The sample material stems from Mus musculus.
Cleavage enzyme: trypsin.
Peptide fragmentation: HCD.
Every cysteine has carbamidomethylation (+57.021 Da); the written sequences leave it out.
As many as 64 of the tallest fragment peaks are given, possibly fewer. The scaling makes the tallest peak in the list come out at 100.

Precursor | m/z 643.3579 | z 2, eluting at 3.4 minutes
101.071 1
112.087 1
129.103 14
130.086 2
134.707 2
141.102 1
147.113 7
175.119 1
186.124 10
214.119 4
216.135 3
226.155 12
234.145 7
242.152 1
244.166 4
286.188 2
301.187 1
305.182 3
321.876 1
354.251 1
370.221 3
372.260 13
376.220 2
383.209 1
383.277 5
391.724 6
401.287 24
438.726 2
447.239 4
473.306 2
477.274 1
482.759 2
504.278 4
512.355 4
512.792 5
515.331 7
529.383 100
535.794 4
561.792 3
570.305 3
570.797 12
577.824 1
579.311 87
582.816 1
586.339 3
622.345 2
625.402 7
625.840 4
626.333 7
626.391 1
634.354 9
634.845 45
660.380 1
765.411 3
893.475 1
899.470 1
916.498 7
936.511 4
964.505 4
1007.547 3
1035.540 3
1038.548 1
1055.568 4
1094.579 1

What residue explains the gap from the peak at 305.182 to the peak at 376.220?
The spacing of 71.038 matches alanine (A), whose residue mass is 71.037.

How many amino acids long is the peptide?
Residue count: 11.

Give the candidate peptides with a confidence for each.
1. NVRQQRQAASK (confidence 0.99)

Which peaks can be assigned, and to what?
101.07,Imm-Q
112.09,Imm-R-NH3
129.10,y1-H2O
130.09,y1-NH3
147.11,y1
186.12,a2
214.12,b2
216.14,y2-H2O
234.15,y2
305.18,y3
370.22,b3
376.22,y4
383.21,b6-NH3 2+
391.72,b6 2+
447.24,b7-NH3 2+
482.76,b8-NH3 2+
504.28,y5
561.79,b10-NH3 2+
570.31,b10 2+
577.82,y10-NH3 2+
586.34,y10 2+
626.33,b5
634.35,precursor-H2O 2+
634.85,precursor-NH3 2+
660.38,y6
765.41,b6-NH3
893.48,b7-NH3
899.47,y8-NH3
916.50,y8
964.51,b8-NH3
1035.54,b9-NH3
1055.57,y9-NH3

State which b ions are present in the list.
b2, b3, b5, b6 and b10.

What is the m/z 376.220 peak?
The ion observed at m/z 376.220 is y4. It represents the last 4 residues (AASK), charge 1+.

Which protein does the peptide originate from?
Nuclear ubiquitous casein and cyclin-dependent kinase substrate 1 (Nucks1, Q80XU3), residues 88 to 98.